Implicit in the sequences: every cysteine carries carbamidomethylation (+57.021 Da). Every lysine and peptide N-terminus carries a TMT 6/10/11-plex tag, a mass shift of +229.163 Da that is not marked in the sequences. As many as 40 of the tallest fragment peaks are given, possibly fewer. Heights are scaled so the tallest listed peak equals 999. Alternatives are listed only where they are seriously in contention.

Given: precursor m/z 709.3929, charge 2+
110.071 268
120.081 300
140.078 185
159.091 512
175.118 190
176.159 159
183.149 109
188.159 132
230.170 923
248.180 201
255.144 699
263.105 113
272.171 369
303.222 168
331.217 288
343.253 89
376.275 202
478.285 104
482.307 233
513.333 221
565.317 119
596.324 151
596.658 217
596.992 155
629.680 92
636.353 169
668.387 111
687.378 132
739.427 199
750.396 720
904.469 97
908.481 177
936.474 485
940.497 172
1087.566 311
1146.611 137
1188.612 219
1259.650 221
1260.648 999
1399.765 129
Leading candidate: TFSANWPIPR, very high
Mods: only the fixed ones | Molecular formula: C64[13C]4H101N16[15N]O16 | Monoisotopic mass: 1416.7717 Da | Precursor error: -0.3 ppm | Cleavages seen: 8 of 9 | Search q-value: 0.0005 | From protein: Uncharacterized protein (NEMVEDRAFT_v1g242913, A7S516) | Species: Nematostella vectensis | Observed mass: 1416.771 Da
Peak identities: 120.08 is immonium F, 159.09 is immonium W, 175.12 is y1+, 230.17 is whole tag, 255.14 is y2-NH3+, 272.17 is y2+, 303.22 is a1+, 331.22 is b1+, 478.29 is b2+, 482.31 is y4+, 565.32 is b3+, 636.35 is b4+, 668.39 is y5+, 750.40 is b5+, 908.48 is a6+, 936.47 is b6+, 940.50 is y8+, 1087.57 is y9+, 1146.61 is b8+

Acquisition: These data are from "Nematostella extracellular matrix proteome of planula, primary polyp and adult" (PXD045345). The origin of the sample is Nematostella vectensis. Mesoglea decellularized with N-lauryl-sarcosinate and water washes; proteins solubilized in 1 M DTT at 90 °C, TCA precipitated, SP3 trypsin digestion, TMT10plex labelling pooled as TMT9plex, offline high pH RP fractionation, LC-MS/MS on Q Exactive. The sample: material: decellularized mesoglea (extracellular matrix). enzyme=trypsin. Spectra from Q Exactive.